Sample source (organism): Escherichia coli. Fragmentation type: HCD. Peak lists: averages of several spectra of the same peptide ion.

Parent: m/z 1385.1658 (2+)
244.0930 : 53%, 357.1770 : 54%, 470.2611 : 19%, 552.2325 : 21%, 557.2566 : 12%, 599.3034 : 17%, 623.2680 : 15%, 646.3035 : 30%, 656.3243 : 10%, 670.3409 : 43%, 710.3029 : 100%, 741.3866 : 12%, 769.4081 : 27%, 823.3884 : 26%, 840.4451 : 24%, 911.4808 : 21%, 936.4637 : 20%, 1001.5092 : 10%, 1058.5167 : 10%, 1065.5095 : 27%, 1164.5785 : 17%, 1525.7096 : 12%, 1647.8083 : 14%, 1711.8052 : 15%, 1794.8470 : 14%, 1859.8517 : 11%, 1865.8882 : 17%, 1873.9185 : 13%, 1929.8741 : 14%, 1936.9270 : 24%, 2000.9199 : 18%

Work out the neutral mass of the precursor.
2768.317 Da, calculated as (m/z − 1.00728) × 2.

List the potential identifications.
DQIIEAVAAM(ox)SVM(ox)DVVELISAM(ox)EEK
Estimated confidence: near certain, 99%

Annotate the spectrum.
y6: 710.3029
b3: 357.1770
b2: 244.0930
b6: 670.3409
y6-CH4SO: 646.3035
b7: 769.4081
y9: 1065.5095
y7: 823.3884
y18-CH4SO: 1936.9270
b8: 840.4451
b9: 911.4808
y4: 552.2325
y8: 936.4637
b4: 470.2611
y18: 2000.9199
y17-CH4SO: 1865.8882
y10: 1164.5785
b5: 599.3034
y5: 623.2680
y15: 1711.8052
y17: 1929.8741
y15-CH4SO: 1647.8083
y16-CH4SO: 1794.8470
y13: 1525.7096
b10: 1058.5167
y9-CH4SO: 1001.5092

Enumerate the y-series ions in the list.
y4, y5, y6, y7, y8, y9, y10, y13, y15, y17 and y18.

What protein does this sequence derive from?
Large ribosomal subunit protein bL12 (rplL, P0A7K2), residues 6 to 30.

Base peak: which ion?
m/z 710.3029: y6, the last 6 residues (SAMEEK), charge 1+.